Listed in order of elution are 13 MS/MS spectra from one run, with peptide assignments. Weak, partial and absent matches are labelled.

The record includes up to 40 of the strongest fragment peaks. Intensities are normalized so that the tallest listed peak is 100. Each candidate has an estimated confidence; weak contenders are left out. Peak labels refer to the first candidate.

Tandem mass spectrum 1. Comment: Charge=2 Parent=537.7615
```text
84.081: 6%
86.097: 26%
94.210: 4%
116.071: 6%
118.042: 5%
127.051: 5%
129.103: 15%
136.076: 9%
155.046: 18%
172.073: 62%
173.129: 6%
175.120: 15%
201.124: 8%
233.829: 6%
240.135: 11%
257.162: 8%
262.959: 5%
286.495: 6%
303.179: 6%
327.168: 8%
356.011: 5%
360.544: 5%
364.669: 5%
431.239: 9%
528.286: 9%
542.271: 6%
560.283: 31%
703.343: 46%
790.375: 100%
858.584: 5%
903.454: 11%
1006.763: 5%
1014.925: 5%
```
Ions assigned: y1 +R at 175.120; y2 +Q at 303.179; y3 +Q at 431.239; y4 +E at 560.283; y5 +E(me) at 703.343; y6 +S at 790.375; y7 +L at 903.454; b2 +GN at 172.073; y4-H2O at 542.271; b2-NH3 at 155.046; a3 at 257.162; int. LS-CO at 173.129; int. LS at 201.124; imm. L/I at 86.097
Candidate peptides: {"GNLSE(me)EQQR": 0.90}

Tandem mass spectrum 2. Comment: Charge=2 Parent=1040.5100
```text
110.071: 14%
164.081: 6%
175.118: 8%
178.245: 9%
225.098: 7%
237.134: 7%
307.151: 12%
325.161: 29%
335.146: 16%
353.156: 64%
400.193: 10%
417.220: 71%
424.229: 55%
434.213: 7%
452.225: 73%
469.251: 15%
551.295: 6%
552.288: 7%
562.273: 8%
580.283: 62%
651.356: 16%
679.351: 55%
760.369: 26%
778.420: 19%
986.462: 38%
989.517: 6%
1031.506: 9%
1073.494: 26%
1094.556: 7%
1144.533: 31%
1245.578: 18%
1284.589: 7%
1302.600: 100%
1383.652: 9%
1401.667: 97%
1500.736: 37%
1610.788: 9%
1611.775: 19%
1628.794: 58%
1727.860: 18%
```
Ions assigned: y1 +R at 175.118; y10 at 1245.578; y11 +G at 1302.600; b5 at 679.351; b6 +V at 778.420; b12 at 1401.667; b13 +V at 1500.736; y11-H2O at 1284.589; y12-H2O at 1383.652; b14-H2O at 1611.775; a5 at 651.356; precursor-H2O^2 at 1031.506
Candidate peptides: {"R(me)TFYPVGQGAFYVEEFR": 0.35}

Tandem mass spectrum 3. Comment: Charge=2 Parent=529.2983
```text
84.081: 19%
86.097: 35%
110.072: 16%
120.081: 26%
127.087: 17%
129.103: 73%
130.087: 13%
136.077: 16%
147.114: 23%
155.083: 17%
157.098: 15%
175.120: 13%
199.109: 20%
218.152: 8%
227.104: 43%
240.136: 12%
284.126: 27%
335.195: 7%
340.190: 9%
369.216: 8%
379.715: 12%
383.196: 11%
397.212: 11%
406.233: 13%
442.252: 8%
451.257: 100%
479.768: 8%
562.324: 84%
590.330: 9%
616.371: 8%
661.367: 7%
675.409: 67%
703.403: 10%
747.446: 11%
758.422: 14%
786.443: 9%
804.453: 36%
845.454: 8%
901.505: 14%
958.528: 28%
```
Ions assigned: y1 +K at 147.114; y3 +ST at 335.195; y4 +A at 406.233; y6 +GV at 562.324; y7 +I at 675.409; y8 +E at 804.453; y9 +P at 901.505; y9^2 at 451.257; y10 +G at 958.528; y10^2 at 479.768; b2 +VG at 157.098; b4 +PE at 383.196; y1-NH3 at 130.087; y8-H2O at 786.443; y9-H2O^2 at 442.252; a2 at 129.103; int. GP-CO at 127.087; int. GP at 155.083; int. PE-CO at 199.109; int. PE at 227.104; int. GPE at 284.126; int. PEI at 340.190; int. GPEI at 397.212; imm. K-NH3 at 84.081; imm. L/I at 86.097
Candidate peptides: {"VGPEIGVASTK": 0.99}

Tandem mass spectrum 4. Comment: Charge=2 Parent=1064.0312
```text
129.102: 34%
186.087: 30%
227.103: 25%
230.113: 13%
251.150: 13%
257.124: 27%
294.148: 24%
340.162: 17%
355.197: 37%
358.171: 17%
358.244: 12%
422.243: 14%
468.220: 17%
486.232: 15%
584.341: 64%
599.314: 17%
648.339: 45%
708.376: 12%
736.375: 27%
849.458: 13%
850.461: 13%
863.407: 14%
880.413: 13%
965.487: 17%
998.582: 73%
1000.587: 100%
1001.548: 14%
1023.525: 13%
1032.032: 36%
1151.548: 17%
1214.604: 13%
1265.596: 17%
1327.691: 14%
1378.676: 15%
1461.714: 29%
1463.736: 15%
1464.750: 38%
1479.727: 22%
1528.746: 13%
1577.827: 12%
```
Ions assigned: y2 +M(ox)K at 294.148; y3 +K at 422.243; y5 +PE at 648.339; b2 +NA at 186.087; b3 +A at 257.124; b4 +T at 358.171; b5 +Q at 486.232; b6 +I at 599.314; b7 +H at 736.375; b8 +L at 849.458; y1-H2O at 129.102; y3-CH4SO at 358.244; y5-CH4SO at 584.341; b4-H2O at 340.162; b5-H2O at 468.220; a7 at 708.376; int. PEK at 355.197; b8 isotope at 850.461
Candidate peptides: {"NAATQIHLDADNLTPEKM(ox)K at M+1": 0.85, "NAATQIHLDADN(deam)LTPEKM(ox)K": 0.15}
Deamidation and a 13C precursor both add about 1 Da.

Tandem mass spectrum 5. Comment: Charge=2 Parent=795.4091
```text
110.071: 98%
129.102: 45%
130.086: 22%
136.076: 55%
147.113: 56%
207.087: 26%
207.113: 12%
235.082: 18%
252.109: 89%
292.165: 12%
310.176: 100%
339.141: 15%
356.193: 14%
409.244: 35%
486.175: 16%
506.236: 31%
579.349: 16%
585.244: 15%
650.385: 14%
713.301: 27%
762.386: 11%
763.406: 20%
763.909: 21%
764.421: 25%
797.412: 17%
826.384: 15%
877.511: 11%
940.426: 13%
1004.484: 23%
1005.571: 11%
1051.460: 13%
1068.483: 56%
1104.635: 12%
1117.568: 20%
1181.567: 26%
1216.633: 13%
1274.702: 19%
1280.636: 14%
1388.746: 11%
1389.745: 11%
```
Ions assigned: y1 +K at 147.113; y2 +Y at 310.176; y3 +V at 409.244; y5 +GI at 579.349; y6 +A at 650.385; y7 +N at 764.421; y8 +L at 877.511; y9 +Q at 1005.571; y10 +V at 1104.635; b2 +HN at 252.109; b3 +S at 339.141; b4 +M(ox) at 486.175; b5 +V at 585.244; b6 +Q at 713.301; b7 +L at 826.384; b8 +N at 940.426; b9^2 +A at 506.236; b10 +G at 1068.483; b11 +I at 1181.567; b12 +V at 1280.636; y1-H2O at 129.102; y1-NH3 at 130.086; y2-H2O at 292.165; y12-CH4SO at 1274.702; y13-CH4SO at 1388.746; b2-NH3 at 235.082; b7-CH4SO at 762.386; b10-CH4SO at 1004.484; b10-NH3 at 1051.460; b11-CH4SO at 1117.568; b12-CH4SO at 1216.633; precursor-CH4SO^2 at 763.406; int. QLN at 356.193; imm. H at 110.071; imm. Y at 136.076; precursor-CH4SO^2 isotope at 763.909; y13-CH4SO isotope at 1389.745
Candidate peptides: {"HNSM(ox)VQLNAGIVYK": 0.99}

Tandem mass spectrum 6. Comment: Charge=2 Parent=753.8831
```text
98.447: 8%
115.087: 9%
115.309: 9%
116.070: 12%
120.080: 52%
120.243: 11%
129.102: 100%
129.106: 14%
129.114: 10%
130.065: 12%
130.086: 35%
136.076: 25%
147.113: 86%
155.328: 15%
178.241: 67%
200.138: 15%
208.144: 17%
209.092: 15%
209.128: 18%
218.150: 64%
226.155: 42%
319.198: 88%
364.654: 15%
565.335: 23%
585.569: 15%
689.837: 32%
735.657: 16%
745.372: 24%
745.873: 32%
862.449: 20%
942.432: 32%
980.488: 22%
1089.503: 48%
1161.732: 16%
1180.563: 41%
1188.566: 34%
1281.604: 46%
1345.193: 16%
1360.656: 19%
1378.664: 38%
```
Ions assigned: y1 +K at 147.113; y2 +A at 218.150; y3 +T at 319.198; y5 +FV at 565.335; y8 +NWD at 980.488; y10 +GE(me) at 1180.563; y11 +T at 1281.604; y12 +P at 1378.664; y12^2 at 689.837; b2 +KP at 226.155; b8 at 942.432; b9 +F at 1089.503; b10 +V at 1188.566; b12 +TA at 1360.656; y1-H2O at 129.102; y1-NH3 at 130.086; y2-H2O at 200.138; b2-H2O at 208.144; b2-NH3 at 209.128; precursor-NH3^2 at 745.372; imm. F at 120.080; precursor-NH3^2 isotope at 745.873
Candidate peptides: {"KPTGE(me)NWDFVTAK": 0.85}

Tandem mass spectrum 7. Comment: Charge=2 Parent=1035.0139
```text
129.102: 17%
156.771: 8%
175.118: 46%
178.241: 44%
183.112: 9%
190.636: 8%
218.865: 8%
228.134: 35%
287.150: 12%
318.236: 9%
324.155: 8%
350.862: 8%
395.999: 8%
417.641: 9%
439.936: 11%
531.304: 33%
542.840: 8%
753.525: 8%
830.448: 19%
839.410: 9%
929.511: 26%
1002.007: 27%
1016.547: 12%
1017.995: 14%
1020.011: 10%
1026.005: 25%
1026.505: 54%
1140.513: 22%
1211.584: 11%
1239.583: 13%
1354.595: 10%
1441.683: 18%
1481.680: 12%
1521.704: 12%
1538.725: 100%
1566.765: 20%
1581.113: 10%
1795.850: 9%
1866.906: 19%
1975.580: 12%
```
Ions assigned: y1 +R at 175.118; y8 at 830.448; y9 +V at 929.511; y13 at 1441.683; y14 +P at 1538.725; b3 +GAV at 228.134; b5 +FR at 531.304; b10 at 1140.513; b11 +V at 1239.583; b14 +GGQ at 1481.680; b17 +INS at 1795.850; y14-NH3 at 1521.704; y15-NH3^2 at 839.410; a11 at 1211.584; precursor-H2O^2 at 1026.005; precursor-NH3^2 at 1026.505
Candidate peptides: {"GAVFRPGM(diox)YEVGGQINSVR": 0.40}

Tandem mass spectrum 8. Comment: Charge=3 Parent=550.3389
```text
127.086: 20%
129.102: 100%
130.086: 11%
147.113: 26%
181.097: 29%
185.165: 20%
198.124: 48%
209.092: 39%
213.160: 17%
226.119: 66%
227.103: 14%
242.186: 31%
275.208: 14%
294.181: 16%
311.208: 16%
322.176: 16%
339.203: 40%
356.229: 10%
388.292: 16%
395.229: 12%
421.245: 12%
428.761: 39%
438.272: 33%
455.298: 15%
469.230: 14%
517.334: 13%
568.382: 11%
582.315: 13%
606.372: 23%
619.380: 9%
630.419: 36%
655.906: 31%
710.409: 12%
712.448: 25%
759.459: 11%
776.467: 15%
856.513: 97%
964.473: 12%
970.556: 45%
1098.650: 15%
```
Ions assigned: y1 +K at 147.113; y2 +K at 275.208; y3 +L at 388.292; y4 +E at 517.334; y5 +L at 630.419; y6 +E at 759.459; y7 +P at 856.513; y7^2 at 428.761; y8 +N at 970.556; y9 +K at 1098.650; y10^2 +L at 606.372; y11^2 +V at 655.906; y12^2 +I at 712.448; b2 +(+26)-QA at 226.119; b3 +I at 339.203; b4 +V at 438.272; y1-H2O at 129.102; y1-NH3 at 130.086; b2-NH3 at 209.092; b3-NH3 at 322.176; b4-NH3 at 421.245; b7-NH3 at 776.467; a1 at 127.086; a2 at 198.124; a3 at 311.208; int. IV-CO at 185.165; int. IV at 213.160; int. PE at 227.103; int. LK at 242.186; int. LKN at 356.229; int. VLKN at 455.298; int. PELE at 469.230; int. PELEL at 582.315; int. PELELK at 710.409
Candidate peptides: {"(+26)-QAIVLKNPELELKK": 0.75}

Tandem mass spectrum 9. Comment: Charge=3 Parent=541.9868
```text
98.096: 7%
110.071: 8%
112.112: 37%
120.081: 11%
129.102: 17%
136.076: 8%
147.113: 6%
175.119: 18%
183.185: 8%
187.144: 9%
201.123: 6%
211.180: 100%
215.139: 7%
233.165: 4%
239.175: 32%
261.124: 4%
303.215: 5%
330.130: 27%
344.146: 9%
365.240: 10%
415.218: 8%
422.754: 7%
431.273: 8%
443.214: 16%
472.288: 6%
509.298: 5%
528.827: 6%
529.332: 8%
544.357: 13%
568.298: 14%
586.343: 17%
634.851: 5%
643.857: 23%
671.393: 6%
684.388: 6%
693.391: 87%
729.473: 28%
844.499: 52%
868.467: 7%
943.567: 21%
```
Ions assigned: y1 +R at 175.119; y2 +K at 303.215; y3 +Q at 431.273; y4 +L at 544.357; y6 +GK at 729.473; y6^2 at 365.240; y7 +D at 844.499; y7^2 at 422.754; y8 +V at 943.567; y8^2 at 472.288; y9^2 +L at 528.827; y10^2 +D at 586.343; y11^2 +D at 643.857; y12^2 +V at 693.391; b2 +(+26)-VI at 239.175; b5 +VDD at 568.298; y11-H2O^2 at 634.851; y12-H2O^2 at 684.388; a1 at 98.096; a2 at 211.180; int. VDD at 330.130; int. DDL at 344.146; int. IVDD at 443.214
Candidate peptides: {"(+26)-VIVDDLVDGKLQKR": 0.85}

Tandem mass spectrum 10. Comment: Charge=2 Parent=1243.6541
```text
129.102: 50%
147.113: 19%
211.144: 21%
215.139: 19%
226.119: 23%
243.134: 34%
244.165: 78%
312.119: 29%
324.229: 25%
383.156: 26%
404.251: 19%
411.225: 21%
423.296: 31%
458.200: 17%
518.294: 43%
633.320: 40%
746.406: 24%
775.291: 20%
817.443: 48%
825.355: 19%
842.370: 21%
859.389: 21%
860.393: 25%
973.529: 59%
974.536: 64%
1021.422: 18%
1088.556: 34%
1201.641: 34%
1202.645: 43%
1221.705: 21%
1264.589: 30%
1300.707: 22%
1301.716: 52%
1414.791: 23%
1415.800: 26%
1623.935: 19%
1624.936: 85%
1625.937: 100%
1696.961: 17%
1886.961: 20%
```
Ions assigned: y1 +K at 147.113; y2 +P at 244.165; y11 at 1264.589; y17 at 1886.961; b2 +EL at 243.134; b11 at 1221.705; y1-H2O at 129.102; b13-H2O at 1414.791; a2 at 215.139; int. PVDV at 411.225; b13-H2O isotope at 1415.800
Candidate peptides: {"ELLDKPVDVVLPNGFEDDFVPK at M+1": 0.45}

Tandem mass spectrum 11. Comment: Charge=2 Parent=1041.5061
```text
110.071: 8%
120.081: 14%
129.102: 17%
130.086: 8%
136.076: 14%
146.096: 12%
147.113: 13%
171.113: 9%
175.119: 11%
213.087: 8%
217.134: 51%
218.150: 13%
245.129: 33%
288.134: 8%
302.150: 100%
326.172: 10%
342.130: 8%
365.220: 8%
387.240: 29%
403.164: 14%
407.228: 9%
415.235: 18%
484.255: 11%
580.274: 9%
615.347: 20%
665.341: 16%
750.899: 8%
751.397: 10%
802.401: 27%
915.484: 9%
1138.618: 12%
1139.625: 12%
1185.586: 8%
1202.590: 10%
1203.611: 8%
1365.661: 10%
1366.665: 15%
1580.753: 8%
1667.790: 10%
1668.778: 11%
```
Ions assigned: y1 +K at 147.113; y2 +A at 218.150; y3 +F at 365.220; y5 +NW at 665.341; y6 +H at 802.401; y7 +I at 915.484; y10 +DTA at 1202.590; y11 +Y at 1365.661; y13 +SQ at 1580.753; y14 +S at 1667.790; b2 +(+26)-AF at 245.129; b3 +G at 302.150; b4 +I at 415.235; y1-H2O at 129.102; y1-NH3 at 130.086; b5-H2O at 484.255; a2 at 217.134; a4 at 387.240; int. GI at 171.113; imm. H at 110.071; imm. F at 120.081; imm. Y at 136.076; y11 isotope at 1366.665
Candidate peptides: {"(+26)-AFGISSQYDTAIHNWFAK": 0.85}

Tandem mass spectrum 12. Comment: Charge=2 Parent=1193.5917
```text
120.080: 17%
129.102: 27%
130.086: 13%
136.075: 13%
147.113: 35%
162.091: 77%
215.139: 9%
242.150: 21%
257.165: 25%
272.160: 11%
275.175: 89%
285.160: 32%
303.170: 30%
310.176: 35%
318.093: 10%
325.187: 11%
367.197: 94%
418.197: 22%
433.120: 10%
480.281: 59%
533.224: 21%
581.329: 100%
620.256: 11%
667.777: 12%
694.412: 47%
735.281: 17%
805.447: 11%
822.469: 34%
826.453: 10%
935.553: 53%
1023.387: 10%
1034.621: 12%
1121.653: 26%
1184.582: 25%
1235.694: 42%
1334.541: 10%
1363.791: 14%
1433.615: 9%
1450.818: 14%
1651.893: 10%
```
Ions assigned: y1 +K at 147.113; y2 +Y at 310.176; y3 +G at 367.197; y4 +L at 480.281; y5 +T at 581.329; y6 +I at 694.412; y7 +Q at 822.469; y8 +L at 935.553; y9 +V at 1034.621; y10 +S at 1121.653; y11 +N at 1235.694; y12 +K at 1363.791; y13 +S at 1450.818; y15 +SN at 1651.893; y15^2 at 826.453; b2 +(ac)-FI at 303.170; b3 +D at 418.197; b4 +D at 533.224; b5 +S at 620.256; b6 +D at 735.281; b9 +SNS at 1023.387; y1-H2O at 129.102; y1-NH3 at 130.086; y7-NH3 at 805.447; b2-H2O at 285.160; b12-H2O at 1334.541; b12-H2O^2 at 667.777; b13-H2O at 1433.615; a1 at 162.091; a2 at 275.175; precursor-H2O^2 at 1184.582; int. IT at 215.139; int. LQ at 242.150; int. TLG at 272.160; int. DDS at 318.093; int. DDSD at 433.120; imm. F at 120.080; imm. Y at 136.075
Candidate peptides: {"(ac)-FIDDSDSNSKNSVLQITLGYK": 0.85}

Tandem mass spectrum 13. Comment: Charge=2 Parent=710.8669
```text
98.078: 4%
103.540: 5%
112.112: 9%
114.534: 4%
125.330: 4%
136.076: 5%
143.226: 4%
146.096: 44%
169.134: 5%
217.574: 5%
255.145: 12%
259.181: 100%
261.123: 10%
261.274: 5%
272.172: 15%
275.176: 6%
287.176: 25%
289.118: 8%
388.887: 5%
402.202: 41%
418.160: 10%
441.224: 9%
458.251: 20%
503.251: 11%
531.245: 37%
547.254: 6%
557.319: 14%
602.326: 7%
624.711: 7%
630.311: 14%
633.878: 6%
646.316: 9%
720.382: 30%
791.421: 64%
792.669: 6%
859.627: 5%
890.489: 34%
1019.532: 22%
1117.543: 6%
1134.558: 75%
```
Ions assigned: y2 +PR at 272.172; y3 +W at 458.251; y4 +V at 557.319; y5 +Y at 720.382; y6 +A at 791.421; y7 +V at 890.489; y8 +E at 1019.532; y9 +D at 1134.558; b2 +(+26)-LF at 287.176; b3 +D at 402.202; b4 +E at 531.245; b5 +V at 630.311; y2-NH3 at 255.145; y3-NH3 at 441.224; a1 at 112.112; a2 at 259.181; a4 at 503.251; imm. Y at 136.076
Candidate peptides: {"(+26)-LFDEVAYVWPR": 0.90}

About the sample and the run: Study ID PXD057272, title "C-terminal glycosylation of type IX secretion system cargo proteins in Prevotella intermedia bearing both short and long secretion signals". Sample species: Prevotella intermedia ATCC 25611 = DSM 20706. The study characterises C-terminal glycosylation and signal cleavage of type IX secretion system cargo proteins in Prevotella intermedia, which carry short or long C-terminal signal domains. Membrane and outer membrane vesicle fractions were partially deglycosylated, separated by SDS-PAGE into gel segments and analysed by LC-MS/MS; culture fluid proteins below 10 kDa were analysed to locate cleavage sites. The digest was prepared with trypsin. The peptides were measured on Orbitrap Fusion Lumos.